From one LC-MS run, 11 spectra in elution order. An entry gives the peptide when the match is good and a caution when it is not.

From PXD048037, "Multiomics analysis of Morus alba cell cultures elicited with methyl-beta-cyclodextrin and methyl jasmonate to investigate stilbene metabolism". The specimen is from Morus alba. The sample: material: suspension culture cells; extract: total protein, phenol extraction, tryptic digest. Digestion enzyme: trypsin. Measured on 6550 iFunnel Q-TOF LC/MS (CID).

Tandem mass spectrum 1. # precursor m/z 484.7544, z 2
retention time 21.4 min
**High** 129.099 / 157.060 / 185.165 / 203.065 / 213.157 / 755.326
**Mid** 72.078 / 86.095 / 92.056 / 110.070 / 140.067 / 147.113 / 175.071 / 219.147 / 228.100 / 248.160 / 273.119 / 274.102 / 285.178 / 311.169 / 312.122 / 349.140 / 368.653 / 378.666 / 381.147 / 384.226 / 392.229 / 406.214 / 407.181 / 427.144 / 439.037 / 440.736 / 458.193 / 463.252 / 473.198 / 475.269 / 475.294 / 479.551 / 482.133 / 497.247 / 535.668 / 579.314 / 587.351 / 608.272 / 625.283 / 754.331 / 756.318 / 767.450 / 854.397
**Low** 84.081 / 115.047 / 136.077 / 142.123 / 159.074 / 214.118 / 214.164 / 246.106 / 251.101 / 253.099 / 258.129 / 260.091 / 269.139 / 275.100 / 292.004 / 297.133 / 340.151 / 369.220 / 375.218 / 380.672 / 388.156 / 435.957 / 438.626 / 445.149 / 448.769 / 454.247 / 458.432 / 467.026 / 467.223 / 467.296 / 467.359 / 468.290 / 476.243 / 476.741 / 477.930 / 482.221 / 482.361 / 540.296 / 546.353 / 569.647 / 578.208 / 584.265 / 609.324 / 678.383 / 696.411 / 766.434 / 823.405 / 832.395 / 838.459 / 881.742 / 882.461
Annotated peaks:
m/z 147.113: y1
m/z 248.160: y2
m/z 766.434: y6
m/z 203.065: b2
m/z 274.102: b3
m/z 608.272: b5
m/z 678.383: y5-NH3
m/z 375.218: y6-NH3^2+
m/z 175.071: a2
m/z 246.106: a3
m/z 476.243: p-NH3^2+
m/z 84.081: imm. K-NH3
m/z 86.095: imm. L/I
m/z 136.077: imm. Y
m/z 476.741: p-NH3^2+ isotope
Top hit: SDAYK[Carbamyl]ITK
Probability: 0.45
Close rivals: none

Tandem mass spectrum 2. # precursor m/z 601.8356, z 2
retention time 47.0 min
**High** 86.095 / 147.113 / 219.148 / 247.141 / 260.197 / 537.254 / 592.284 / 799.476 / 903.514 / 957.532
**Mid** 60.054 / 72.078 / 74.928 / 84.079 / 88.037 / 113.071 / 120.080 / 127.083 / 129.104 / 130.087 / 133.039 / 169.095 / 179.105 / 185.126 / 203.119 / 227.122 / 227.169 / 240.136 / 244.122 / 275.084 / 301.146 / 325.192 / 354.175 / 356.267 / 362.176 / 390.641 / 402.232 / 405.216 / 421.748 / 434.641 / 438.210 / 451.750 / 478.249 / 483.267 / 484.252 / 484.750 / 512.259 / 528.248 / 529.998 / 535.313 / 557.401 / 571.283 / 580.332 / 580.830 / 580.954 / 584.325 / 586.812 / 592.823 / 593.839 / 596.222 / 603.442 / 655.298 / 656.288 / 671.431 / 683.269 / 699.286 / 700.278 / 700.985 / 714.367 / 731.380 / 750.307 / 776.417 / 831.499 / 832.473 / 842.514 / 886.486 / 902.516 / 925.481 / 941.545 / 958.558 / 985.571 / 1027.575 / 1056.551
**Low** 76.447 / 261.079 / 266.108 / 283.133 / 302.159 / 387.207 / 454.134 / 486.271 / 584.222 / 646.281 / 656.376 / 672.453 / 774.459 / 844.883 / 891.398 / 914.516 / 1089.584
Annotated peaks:
m/z 147.113: y1
m/z 260.197: y2
m/z 557.401: y5
m/z 902.516: y8
m/z 301.146: b2
m/z 1056.551: b9
m/z 129.104: y1-H2O
m/z 130.087: y1-NH3
m/z 354.175: b3-H2O
m/z 699.286: b6-H2O
m/z 700.278: b6-NH3
m/z 592.823: p-H2O^2+
m/z 86.095: imm. L/I
Top hit: EK[Carbamyl]AC[Carbamidomethyl]NALLLK
Probability: 0.35
Close rivals: none

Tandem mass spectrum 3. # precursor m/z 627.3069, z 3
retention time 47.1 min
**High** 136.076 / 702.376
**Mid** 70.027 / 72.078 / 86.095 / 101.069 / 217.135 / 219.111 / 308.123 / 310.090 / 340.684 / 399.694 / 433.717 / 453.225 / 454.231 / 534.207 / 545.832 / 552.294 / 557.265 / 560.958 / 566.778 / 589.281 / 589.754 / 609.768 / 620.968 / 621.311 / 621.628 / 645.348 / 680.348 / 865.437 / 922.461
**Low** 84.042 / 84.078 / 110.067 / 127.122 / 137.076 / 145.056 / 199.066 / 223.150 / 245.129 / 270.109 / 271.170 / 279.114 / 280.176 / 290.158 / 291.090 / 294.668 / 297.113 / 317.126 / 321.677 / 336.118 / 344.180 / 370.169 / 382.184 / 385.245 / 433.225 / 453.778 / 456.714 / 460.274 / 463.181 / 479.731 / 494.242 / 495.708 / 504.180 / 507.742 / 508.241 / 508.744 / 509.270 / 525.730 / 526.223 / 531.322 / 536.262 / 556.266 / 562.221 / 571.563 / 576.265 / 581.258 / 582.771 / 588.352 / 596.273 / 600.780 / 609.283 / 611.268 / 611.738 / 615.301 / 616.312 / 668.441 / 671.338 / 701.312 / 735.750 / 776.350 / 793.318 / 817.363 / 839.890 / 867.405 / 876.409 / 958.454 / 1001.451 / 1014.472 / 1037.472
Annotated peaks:
m/z 460.274: y4
m/z 531.322: y5
m/z 294.668: y6^2+
m/z 645.348: y7
m/z 702.376: y8
m/z 865.437: y9
m/z 433.225: y9^2+
m/z 922.461: y10
m/z 1037.472: y11
m/z 600.780: y12^2+
m/z 245.129: b2
m/z 382.184: b3
m/z 453.225: b4
m/z 552.294: b5
m/z 680.348: b6
m/z 340.684: b6^2+
m/z 958.454: b8
m/z 479.731: b8^2+
m/z 508.241: b9^2+
m/z 867.405: b17^2+
m/z 581.258: b10-NH3^2+
m/z 609.283: b11-H2O^2+
m/z 609.768: b11-NH3^2+
m/z 217.135: a2
m/z 621.311: p-H2O^3+
m/z 621.628: p-NH3^3+
m/z 336.118: internal YS[Formyl]G
m/z 72.078: imm. V
m/z 86.095: imm. L/I
m/z 101.069: imm. Q
m/z 136.076: imm. Y
m/z 508.744: b9^2+ isotope
Top hit: LMHAVQYS[Formyl]GYGGGAEALK
Probability: 0.75
Close rivals: LMHAVQYNGYGGGAEALK with an M+1 precursor (0.15)
The fragments do not clearly separate these candidates.

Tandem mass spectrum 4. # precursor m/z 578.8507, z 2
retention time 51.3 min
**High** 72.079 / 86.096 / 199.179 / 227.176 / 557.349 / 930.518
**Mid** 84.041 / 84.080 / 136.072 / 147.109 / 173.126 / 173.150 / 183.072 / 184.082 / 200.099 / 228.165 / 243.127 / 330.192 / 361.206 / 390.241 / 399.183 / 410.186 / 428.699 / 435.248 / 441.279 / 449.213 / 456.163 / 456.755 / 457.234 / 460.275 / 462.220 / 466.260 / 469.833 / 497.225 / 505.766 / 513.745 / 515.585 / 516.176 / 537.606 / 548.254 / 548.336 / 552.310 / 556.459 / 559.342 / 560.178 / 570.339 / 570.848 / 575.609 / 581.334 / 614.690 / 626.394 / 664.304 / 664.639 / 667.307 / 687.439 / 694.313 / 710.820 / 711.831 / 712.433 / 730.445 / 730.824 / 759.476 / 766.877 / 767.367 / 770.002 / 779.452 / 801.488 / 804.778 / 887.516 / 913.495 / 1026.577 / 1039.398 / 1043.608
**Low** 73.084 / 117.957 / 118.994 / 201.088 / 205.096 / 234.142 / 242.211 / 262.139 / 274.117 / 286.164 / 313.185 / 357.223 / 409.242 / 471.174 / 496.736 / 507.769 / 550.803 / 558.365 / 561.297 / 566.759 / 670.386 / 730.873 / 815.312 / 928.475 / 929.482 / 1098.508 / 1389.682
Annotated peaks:
m/z 262.139: y2
m/z 361.206: y3
m/z 460.275: y4
m/z 559.342: y5
m/z 730.445: y6
m/z 801.488: y7
m/z 930.518: y8
m/z 1043.608: y9
m/z 227.176: b2
m/z 712.433: y6-H2O
m/z 913.495: y8-NH3
m/z 456.755: y8-H2O^2+
m/z 1026.577: y9-NH3
m/z 409.242: b4-H2O
m/z 581.334: b5-NH3
m/z 779.452: b7-NH3
m/z 390.241: b7-NH3^2+
m/z 199.179: a2
m/z 570.339: p-NH3^2+
m/z 441.279: internal AK[Carbamyl]VV
m/z 72.079: imm. V
m/z 84.080: imm. K-NH3
m/z 86.096: imm. L/I
Top hit: LLEAK[Carbamyl]VVVDK
Probability: 0.90
Close rivals: none
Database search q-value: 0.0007; Protein match: Glycine-rich RNA-binding protein (L484_020646, W9SH74); Order taken from the database: D9-K10

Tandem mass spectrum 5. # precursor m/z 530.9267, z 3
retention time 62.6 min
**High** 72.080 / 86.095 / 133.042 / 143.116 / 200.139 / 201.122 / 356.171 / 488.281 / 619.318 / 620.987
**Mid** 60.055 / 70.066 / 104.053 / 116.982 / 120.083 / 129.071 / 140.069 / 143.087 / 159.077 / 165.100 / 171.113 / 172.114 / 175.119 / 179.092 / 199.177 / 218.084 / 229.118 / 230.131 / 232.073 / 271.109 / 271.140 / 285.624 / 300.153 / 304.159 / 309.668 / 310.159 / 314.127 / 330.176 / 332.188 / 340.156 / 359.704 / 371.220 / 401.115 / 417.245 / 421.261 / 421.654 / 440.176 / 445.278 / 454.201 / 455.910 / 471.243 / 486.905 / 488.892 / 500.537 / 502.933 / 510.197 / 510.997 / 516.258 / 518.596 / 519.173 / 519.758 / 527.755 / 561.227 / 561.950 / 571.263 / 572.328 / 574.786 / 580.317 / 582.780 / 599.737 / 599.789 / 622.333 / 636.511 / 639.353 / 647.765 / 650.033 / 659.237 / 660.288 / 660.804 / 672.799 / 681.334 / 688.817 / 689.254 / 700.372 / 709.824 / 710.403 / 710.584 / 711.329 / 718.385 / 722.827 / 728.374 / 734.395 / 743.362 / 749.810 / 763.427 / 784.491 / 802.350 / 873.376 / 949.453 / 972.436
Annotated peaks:
m/z 175.119: y1
m/z 304.159: y2
m/z 417.245: y3
m/z 488.281: y4
m/z 619.318: y5
m/z 718.385: y6
m/z 359.704: y6^2+
m/z 949.453: y8
m/z 574.786: y11^2+
m/z 171.113: b2
m/z 300.153: b3
m/z 571.263: b6
m/z 802.350: b8
m/z 873.376: b9
m/z 972.436: b10
m/z 700.372: y6-H2O
m/z 143.116: a2
m/z 72.080: imm. V
m/z 86.095: imm. L/I
m/z 104.053: imm. M
m/z 133.042: imm. C(cam)
Top hit: VAEE[Methyl]AGAC[Carbamidomethyl]AVMALER
Probability: 0.70
Close rivals: VAE[Methyl]EAGAC[Carbamidomethyl]AVMALER (0.15)
The peaks do not settle the modification site.
Protein match: pyridoxal 5'-phosphate synthase (glutamine hydrolyzing) (L484_022003, W9RXB1)

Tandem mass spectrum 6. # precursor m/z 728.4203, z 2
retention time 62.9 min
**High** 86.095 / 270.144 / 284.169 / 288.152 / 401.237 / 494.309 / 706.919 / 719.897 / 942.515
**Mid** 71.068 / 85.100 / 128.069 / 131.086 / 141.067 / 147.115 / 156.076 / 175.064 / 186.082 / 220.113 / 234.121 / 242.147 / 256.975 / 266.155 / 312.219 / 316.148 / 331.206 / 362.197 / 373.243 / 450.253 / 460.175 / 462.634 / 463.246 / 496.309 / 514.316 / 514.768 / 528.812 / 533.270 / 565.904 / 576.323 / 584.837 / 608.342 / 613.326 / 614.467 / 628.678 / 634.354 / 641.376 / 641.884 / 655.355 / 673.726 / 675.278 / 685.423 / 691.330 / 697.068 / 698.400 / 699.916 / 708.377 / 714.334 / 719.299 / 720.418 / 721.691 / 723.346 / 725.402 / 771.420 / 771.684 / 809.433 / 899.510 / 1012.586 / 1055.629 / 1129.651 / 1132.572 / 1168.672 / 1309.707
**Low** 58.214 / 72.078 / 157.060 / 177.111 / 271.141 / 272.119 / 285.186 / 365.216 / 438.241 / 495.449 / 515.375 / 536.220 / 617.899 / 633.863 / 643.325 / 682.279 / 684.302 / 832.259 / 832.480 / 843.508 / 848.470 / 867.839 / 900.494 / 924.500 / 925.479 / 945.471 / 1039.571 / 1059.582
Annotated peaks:
m/z 147.115: y1
m/z 284.169: y2
m/z 494.309: y4
m/z 608.342: y5
m/z 771.420: y6
m/z 942.515: y7
m/z 1168.672: y9
m/z 584.837: y9^2+
m/z 641.376: y10^2+
m/z 288.152: b3
m/z 401.237: b4
m/z 514.316: b5
m/z 685.423: b6
m/z 848.470: b7
m/z 1059.582: b9
m/z 1309.707: b11
m/z 655.355: b11^2+
m/z 925.479: y7-NH3
m/z 463.246: y7-NH3^2+
m/z 576.323: y9-NH3^2+
m/z 157.060: b2-H2O
m/z 270.144: b3-H2O
m/z 496.309: b5-H2O
m/z 373.243: a4
m/z 719.897: p-NH3^2+
m/z 86.095: imm. L/I
Top hit: SSLLIK[Carbamyl]YNPIHK
Probability: 0.90
Close rivals: none
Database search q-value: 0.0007; Order taken from the database: none

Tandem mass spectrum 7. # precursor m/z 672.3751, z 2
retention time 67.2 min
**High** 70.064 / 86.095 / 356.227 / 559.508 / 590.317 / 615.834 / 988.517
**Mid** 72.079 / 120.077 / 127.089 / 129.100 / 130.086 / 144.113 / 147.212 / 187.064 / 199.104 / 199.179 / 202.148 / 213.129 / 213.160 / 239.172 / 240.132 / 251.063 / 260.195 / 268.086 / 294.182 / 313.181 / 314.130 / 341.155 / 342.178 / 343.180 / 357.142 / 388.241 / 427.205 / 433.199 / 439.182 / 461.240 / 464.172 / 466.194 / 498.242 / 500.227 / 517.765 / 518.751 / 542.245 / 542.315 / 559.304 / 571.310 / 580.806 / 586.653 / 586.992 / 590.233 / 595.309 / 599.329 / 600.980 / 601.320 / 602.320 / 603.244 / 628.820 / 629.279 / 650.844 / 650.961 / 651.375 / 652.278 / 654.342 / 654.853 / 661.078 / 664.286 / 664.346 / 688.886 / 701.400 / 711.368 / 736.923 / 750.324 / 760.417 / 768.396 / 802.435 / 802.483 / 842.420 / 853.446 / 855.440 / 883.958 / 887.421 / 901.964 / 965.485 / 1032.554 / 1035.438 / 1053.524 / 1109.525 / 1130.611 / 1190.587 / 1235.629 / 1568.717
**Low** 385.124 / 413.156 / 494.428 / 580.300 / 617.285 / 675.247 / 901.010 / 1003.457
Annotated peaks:
m/z 602.320: y5
m/z 701.400: y6
m/z 802.435: y7
m/z 988.517: y8
m/z 580.300: y9^2+
m/z 356.227: b3
m/z 542.315: b4
m/z 571.310: y9-H2O^2+
m/z 313.181: b5-H2O^2+
m/z 1053.524: b9-NH3
m/z 72.079: imm. V
m/z 86.095: imm. L/I
Top hit: ALK[Carbamyl]WTVDNVVR
Probability: 0.35
Close rivals: none

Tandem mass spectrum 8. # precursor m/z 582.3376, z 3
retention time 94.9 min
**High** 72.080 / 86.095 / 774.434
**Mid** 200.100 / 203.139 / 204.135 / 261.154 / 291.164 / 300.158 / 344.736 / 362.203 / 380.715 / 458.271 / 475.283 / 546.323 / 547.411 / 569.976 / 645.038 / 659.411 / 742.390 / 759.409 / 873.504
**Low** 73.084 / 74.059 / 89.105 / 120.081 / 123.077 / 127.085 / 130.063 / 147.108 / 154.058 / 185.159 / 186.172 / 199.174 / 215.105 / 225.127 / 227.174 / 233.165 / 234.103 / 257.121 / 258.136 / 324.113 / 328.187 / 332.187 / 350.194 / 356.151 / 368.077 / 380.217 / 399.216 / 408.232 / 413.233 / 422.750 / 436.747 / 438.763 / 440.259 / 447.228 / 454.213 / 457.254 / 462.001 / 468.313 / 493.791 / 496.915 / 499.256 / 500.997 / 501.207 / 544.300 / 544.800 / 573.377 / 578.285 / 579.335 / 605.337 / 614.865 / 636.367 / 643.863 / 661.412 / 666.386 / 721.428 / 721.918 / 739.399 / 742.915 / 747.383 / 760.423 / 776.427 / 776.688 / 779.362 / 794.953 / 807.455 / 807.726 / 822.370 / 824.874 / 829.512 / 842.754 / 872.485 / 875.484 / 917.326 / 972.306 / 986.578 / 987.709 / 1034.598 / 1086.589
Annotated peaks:
m/z 204.135: y2
m/z 291.164: y3
m/z 362.203: y4
m/z 475.283: y5
m/z 546.323: y6
m/z 659.411: y7
m/z 774.434: y8
m/z 873.504: y9
m/z 986.578: y10
m/z 493.791: y10^2+
m/z 614.865: y12^2+
m/z 742.915: y15^2+
m/z 759.409: b7
m/z 380.217: b7^2+
m/z 872.485: b8
m/z 436.747: b8^2+
m/z 1086.589: b10
m/z 807.455: y16-H2O^2+
m/z 742.390: b7-NH3
m/z 233.165: a2
m/z 257.121: internal AQG
m/z 328.187: internal LVD
m/z 72.080: imm. V
m/z 86.095: imm. L/I
m/z 120.081: imm. F
m/z 73.084: imm. V isotope
Top hit: IFAQGAK[Carbamyl]LVDLALASGK
Probability: 0.90
Close rivals: none
Protein match: 2,3-bisphosphoglycerate-independent phosphoglycerate mutase (L484_022764, W9SCE4); Order taken from the database: I1-F2, A3-G5, A6-K7, G16-K17

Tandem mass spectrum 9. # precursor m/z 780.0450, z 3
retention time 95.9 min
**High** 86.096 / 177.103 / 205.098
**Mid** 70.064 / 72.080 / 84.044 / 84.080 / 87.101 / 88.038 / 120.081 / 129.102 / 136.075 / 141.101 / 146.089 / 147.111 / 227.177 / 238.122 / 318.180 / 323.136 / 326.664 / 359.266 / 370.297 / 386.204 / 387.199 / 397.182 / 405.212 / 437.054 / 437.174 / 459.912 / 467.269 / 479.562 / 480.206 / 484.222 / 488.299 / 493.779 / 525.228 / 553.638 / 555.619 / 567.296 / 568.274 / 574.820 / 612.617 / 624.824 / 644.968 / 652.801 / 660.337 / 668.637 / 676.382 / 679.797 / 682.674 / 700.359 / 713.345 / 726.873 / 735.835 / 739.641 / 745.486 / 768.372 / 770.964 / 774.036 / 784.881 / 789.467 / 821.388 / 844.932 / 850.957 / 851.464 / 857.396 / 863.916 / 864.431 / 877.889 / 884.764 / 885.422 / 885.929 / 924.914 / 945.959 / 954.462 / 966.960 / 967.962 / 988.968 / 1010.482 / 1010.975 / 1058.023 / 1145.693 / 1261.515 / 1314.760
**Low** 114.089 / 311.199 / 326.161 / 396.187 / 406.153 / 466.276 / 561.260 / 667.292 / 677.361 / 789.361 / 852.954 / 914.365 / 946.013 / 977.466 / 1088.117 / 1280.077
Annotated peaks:
m/z 147.111: y1
m/z 466.276: y3
m/z 857.396: y14^2+
m/z 885.929: y15^2+
m/z 1010.975: y17^2+
m/z 205.098: b2
m/z 318.180: b3
m/z 405.212: b4
m/z 568.274: b5
m/z 129.102: y1-H2O
m/z 397.182: y6-NH3^2+
m/z 387.199: b4-H2O
m/z 624.824: b12-H2O^2+
m/z 177.103: a2
m/z 774.036: p-H2O^3+
m/z 72.080: imm. V
m/z 84.044: imm. E-H2O
m/z 84.080: imm. K-NH3
m/z 86.096: imm. L/I
m/z 88.038: imm. D
m/z 120.081: imm. F
m/z 136.075: imm. Y
Top hit: GFLSYGAKLVETM[Oxidation]S[Formyl]NDDYRK
Probability: 0.25
Close rivals: GFLSYGAKLVET[Formyl]M[Oxidation]SNDDYRK (0.10)
The peaks do not settle the modification site.

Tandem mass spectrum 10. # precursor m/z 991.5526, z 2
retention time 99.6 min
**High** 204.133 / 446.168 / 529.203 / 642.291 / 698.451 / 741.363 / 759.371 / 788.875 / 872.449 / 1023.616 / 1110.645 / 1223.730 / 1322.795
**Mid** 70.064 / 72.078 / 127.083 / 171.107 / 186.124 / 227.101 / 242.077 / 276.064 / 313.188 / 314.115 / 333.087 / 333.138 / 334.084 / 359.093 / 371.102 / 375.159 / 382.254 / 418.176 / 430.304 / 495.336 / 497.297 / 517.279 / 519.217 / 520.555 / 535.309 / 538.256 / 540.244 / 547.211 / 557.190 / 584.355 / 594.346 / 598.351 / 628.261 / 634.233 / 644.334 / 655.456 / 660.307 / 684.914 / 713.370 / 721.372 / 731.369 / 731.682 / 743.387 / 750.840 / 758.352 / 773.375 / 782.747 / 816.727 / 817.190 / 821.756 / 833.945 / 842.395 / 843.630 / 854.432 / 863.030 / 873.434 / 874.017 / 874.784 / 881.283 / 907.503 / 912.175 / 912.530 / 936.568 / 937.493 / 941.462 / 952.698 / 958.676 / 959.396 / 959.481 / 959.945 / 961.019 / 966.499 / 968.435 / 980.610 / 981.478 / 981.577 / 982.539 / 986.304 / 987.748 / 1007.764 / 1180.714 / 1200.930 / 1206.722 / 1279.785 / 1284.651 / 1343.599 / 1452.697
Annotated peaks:
m/z 204.133: y2
m/z 430.304: y4
m/z 698.451: y6
m/z 1023.616: y9
m/z 1110.645: y10
m/z 1223.730: y11
m/z 1322.795: y12
m/z 276.064: b2
m/z 333.087: b3
m/z 446.168: b4
m/z 547.211: b5
m/z 660.307: b6
m/z 759.371: b7
m/z 872.449: b8
m/z 959.481: b9
m/z 1284.651: b12
m/z 186.124: y2-H2O
m/z 1206.722: y11-NH3
m/z 529.203: b5-H2O
m/z 642.291: b6-H2O
m/z 741.363: b7-H2O
m/z 854.432: b8-H2O
m/z 941.462: b9-H2O
m/z 418.176: a4
m/z 519.217: a5
m/z 731.369: a7
m/z 982.539: p-H2O^2+
m/z 227.101: internal PE
m/z 70.064: imm. P
m/z 72.078: imm. V
Top hit: DC[Carbamidomethyl]GLTIVLSPEVPK[Carbamyl]LIGK
Probability: 0.90
Close rivals: none
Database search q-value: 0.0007; Order taken from the database: D1-C2, P10-V12, P13-K14, G17-K18

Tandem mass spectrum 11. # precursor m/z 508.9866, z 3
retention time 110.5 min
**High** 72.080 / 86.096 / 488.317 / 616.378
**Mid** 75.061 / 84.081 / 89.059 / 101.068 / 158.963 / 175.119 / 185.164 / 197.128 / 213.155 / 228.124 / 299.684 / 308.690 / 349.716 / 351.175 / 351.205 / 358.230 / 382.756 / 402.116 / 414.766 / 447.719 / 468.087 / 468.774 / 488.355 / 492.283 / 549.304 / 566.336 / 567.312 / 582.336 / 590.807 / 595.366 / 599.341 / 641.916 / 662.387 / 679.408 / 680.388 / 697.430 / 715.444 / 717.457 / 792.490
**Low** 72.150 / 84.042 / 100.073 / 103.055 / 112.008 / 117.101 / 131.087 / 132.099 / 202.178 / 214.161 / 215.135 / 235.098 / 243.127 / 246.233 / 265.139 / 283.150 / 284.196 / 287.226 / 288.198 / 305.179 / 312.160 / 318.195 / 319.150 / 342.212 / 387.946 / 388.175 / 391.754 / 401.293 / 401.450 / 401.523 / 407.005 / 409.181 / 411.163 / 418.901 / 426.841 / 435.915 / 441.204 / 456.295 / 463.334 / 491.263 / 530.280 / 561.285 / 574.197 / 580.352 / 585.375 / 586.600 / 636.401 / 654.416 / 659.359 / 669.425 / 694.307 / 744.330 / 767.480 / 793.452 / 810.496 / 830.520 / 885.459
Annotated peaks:
m/z 175.119: y1
m/z 288.198: y2
m/z 401.293: y3
m/z 488.317: y4
m/z 616.378: y5
m/z 308.690: y5^2+
m/z 715.444: y6
m/z 358.230: y6^2+
m/z 414.766: y7^2+
m/z 585.375: y10^2+
m/z 641.916: y11^2+
m/z 697.430: b6
m/z 810.496: b7
m/z 599.341: y5-NH3
m/z 299.684: y5-H2O^2+
m/z 349.716: y6-NH3^2+
m/z 566.336: b5-H2O
m/z 567.312: b5-NH3
m/z 679.408: b6-H2O
m/z 680.388: b6-NH3
m/z 792.490: b7-H2O
m/z 215.135: a2
m/z 669.425: a6
m/z 284.196: internal GLI
m/z 342.212: internal LK[Carbamyl]G
m/z 72.080: imm. V
m/z 86.096: imm. L/I
Top hit: ELLK[Carbamyl]GLIVQSLLR
Probability: 0.70
Close rivals: none